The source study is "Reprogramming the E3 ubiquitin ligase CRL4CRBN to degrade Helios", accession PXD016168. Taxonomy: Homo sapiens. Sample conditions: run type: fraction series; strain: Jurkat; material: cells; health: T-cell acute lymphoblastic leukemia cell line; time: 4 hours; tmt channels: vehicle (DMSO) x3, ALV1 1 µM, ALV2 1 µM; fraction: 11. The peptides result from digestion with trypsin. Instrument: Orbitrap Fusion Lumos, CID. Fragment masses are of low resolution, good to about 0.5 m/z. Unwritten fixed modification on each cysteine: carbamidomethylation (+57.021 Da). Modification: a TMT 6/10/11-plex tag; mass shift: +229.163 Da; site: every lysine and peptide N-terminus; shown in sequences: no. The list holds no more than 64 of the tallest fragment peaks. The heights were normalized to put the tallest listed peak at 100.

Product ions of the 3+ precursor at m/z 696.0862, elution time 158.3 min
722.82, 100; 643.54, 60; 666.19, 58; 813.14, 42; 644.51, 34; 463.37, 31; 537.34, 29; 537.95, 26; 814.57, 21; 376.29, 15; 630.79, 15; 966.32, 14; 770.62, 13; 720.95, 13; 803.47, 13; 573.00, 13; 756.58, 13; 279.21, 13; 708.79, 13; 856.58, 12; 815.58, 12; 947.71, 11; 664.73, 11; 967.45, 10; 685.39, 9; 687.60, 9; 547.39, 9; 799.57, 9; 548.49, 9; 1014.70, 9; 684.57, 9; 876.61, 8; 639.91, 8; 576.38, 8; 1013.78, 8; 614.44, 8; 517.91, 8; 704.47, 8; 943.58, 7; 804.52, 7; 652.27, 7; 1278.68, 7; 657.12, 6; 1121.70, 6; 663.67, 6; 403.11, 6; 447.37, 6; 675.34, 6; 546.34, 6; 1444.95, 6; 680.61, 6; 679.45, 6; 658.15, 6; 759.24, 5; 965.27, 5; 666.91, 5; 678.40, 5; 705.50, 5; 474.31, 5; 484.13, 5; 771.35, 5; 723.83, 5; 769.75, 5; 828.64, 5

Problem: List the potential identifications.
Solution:
1. KQGWDWALPVAK - 0.99

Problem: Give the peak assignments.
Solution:
722.82	b8^2+
643.54	y4
666.19	b7^2+
644.51	y4 M+1
537.34	b5^2+
376.29	y1
630.79	b6^2+
756.58	y5
687.60	a2
1013.78	y7
657.12	b7-H2O^2+
447.37	y2
546.34	y3

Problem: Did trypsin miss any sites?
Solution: Uncut after K1; total 1.

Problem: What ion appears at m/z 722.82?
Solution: The peak at m/z 722.82 comes from b8^2+, that is, the first 8 residues (KQGWDWAL), charge 2+.